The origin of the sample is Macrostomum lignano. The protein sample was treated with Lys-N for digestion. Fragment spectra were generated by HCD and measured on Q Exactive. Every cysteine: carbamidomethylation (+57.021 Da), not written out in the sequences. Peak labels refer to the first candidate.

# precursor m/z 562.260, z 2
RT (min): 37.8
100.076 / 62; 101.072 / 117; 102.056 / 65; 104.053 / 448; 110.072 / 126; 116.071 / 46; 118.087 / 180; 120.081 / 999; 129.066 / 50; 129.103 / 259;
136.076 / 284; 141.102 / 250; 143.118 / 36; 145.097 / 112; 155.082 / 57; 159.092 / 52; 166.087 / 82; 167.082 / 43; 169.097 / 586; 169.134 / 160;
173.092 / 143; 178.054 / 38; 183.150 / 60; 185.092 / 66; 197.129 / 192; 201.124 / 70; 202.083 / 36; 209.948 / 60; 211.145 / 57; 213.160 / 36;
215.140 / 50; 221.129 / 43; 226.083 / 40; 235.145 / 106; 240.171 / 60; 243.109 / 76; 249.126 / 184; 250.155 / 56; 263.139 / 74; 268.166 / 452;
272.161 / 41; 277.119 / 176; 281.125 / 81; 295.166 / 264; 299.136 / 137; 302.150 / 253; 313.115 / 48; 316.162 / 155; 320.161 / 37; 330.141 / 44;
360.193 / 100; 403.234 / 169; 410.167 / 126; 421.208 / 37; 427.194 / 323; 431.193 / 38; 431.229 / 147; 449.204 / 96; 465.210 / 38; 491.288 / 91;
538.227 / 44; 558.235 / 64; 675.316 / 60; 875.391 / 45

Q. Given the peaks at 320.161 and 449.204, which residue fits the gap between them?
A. The distance between the peaks is 129.043, which fits the residue mass of glutamate (E), 129.043.

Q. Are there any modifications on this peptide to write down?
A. Modifications to report: none.

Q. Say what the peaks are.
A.
| m/z | ion |
|---|---|
| 100.076 | y1-H2O |
| 101.072 | imm Q |
| 102.056 | imm E |
| 104.053 | imm M |
| 118.087 | y1 |
| 120.081 | imm F |
| 145.097 | a2 |
| 155.082 | b2-H2O |
| 173.092 | b2 |
| 249.126 | y2 |
| 281.125 | int(PSN-H2O) |
| 299.136 | int(PSN) |
| 302.150 | b3-H2O |
| 320.161 | b3 |
| 330.141 | int(SNQ) |
| 421.208 | a4 |
| 427.194 | int(PSNQ) |
| 431.193 | b4-H2O |
| 449.204 | b4 |
| 558.235 | int(PSNQM) |
| 675.316 | y6 |
| 875.391 | b8 |

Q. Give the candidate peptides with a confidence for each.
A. ATFEPSNQMV (99%)

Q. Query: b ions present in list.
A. b2, b3, b4 and b8.

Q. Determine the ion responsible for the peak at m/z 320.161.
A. The ion at m/z 320.161 is b3, corresponding to the first 3 residues (ATF), charge 1+.

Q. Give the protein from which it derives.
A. Tubulin_C domain-containing protein (A0A1I8HG67), residues 439 to 448 (other genes whose proteins hold it: 5).

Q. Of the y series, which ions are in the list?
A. y1, y2 and y6.